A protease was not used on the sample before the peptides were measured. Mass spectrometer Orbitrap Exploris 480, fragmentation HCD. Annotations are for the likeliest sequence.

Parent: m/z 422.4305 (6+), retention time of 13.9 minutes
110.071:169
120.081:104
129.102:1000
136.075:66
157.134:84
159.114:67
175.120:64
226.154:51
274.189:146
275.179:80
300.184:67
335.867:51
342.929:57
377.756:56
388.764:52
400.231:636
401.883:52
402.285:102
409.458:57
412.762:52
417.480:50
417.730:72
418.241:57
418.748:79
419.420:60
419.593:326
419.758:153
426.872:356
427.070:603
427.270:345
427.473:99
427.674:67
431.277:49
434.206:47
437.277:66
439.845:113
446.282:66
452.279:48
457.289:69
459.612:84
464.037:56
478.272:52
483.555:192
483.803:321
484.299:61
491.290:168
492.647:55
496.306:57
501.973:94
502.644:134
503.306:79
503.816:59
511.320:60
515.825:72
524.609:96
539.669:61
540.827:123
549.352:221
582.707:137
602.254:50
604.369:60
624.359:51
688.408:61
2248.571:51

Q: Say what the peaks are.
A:
* 175.12 = y(1)
* 274.19 = y(2)
* 402.29 = y(3)
* 549.35 = y(4)
* 275.18 = y(4)(2+)
* 388.76 = y(6)(2+)
* 335.87 = y(8)(3+)
* 624.36 = y(10)(2+)
* 688.41 = y(11)(2+)
* 501.97 = y(12)(3+)
* 539.67 = y(13)(3+)
* 400.23 = b(3)
* 300.18 = b(5)(2+)
* 457.29 = b(8)(2+)
* 437.28 = y(7)-NH3(2+)
* 419.42 = precursor-H2O(6+)
* 419.59 = precursor-NH3(6+)
* 120.08 = imm. F
* 419.76 = precursor-NH3(6+) 13C

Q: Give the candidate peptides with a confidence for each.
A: RKDAKSVKIKKNKDNVKFKVR (99%)

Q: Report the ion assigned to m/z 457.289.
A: m/z 457.289 corresponds to b(8)(2+), i.e. the first 8 residues (RKDAKSVK), charge 2+.

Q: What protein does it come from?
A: Large ribosomal subunit protein eL38 (RPL38, P63173, Homo sapiens), residues 17 to 37.

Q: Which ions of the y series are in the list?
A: y1, y2, y3, y4, y6, y8, y10, y11, y12 and y13.

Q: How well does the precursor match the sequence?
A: The deviation from the calculated m/z of 422.4305 is +0.1 ppm.